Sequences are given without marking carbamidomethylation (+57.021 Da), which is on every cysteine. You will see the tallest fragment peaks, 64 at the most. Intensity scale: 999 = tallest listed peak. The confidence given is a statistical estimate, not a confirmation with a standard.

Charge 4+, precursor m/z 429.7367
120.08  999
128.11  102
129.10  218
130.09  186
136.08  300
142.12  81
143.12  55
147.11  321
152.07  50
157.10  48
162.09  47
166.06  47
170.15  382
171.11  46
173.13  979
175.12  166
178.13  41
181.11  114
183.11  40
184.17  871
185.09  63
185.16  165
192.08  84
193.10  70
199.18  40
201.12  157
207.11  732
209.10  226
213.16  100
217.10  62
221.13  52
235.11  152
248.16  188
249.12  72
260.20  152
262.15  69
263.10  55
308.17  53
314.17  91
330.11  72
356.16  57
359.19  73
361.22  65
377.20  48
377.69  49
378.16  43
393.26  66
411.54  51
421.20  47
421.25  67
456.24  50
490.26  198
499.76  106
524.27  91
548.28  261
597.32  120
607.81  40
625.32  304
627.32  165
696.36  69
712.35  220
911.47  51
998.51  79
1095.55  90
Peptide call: SILVAHPSGNIHEVSR, high, 99%
PTMs: none
Elemental formula: C74H122N24O23
Precursor error: +3.6 ppm
Matched intensity: 27%
Bonds covered: 10 of 15
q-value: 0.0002
Protein's organism: Caenorhabditis elegans
Residues the ladder does not order: S1-I2, L3-A5, G9-I11
Peak identities:
173.13  a(2)
175.12  y(1)
183.11  b(2)-H2O
201.12  b(2)
262.15  y(2)
314.17  y(5)^2
356.16  internal PSGN
361.22  y(3)
411.54  y(11)^3
456.24  y(8)^2
490.26  y(4)
499.76  y(9)^2
548.28  y(10)^2
607.81  y(11)-H2O^2
627.32  y(5)
911.47  y(8)
998.51  y(9)
1095.55  y(10)

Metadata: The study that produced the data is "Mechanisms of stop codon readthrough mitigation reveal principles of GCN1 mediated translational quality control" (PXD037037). Species in the dataset: Caenorhabditis elegans and Homo sapiens. Digested with trypsin. Fragmentation: HCD; instrument: Q Exactive HF.